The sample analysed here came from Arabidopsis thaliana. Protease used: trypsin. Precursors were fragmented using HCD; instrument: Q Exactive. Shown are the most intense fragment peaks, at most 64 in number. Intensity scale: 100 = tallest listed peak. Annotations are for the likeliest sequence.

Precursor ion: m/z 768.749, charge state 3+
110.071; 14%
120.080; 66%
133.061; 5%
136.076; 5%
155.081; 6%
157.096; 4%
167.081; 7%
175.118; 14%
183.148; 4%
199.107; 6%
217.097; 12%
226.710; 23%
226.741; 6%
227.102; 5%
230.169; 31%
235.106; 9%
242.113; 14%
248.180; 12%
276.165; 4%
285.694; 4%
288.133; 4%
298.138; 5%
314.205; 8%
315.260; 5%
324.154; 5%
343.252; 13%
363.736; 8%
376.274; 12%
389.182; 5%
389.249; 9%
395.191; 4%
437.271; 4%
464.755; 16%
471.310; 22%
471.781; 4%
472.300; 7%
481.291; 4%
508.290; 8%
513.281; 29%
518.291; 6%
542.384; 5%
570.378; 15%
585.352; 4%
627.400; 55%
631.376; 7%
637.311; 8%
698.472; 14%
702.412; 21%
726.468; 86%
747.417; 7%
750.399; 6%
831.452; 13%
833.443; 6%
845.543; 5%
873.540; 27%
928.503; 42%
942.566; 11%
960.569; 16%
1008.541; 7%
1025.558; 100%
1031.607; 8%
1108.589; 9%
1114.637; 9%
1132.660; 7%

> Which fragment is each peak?
mz,ion
120.080,Imm-F
157.096,int VG
175.118,y1
199.107,int PE-CO
217.097,int FS-H2O
227.102,int PE
230.169,tag ion
235.106,int FS
276.165,y2
298.138,int PEA
315.260,a1
324.154,int PPE
343.252,b1
389.249,y3
395.191,int PPEA
464.755,y8(2+)
471.310,b2
513.281,y9(2+)
518.291,y4
542.384,a3
570.378,b3
627.400,b4
631.376,y5
637.311,int PPEALE
698.472,a5
702.412,y6
726.468,b5
747.417,parent-CH4SO(3+)
831.452,y7
845.543,a6
873.540,b6
928.503,y8
942.566,b7-H2O
960.569,b7
1008.541,y9-NH3
1025.558,y9
1031.607,b8
1108.589,y10-CH4SO
1114.637,b9-H2O
1132.660,b9

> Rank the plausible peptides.
1) (tmt)-IQVGVFSATM(ox)PPEALEITR, probability 0.99

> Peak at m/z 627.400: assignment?
m/z 627.400 corresponds to b4, i.e. the first 4 residues (IQVG), charge 1+.

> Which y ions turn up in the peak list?
y1, y2, y3, y4, y5, y6, y7, y8 and y9.

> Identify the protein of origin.
Eukaryotic initiation factor 4A-1 (EIF4A1, P41376), residues 213 to 231 (shared; other genes: 5).

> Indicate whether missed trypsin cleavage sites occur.
No missed cleavages.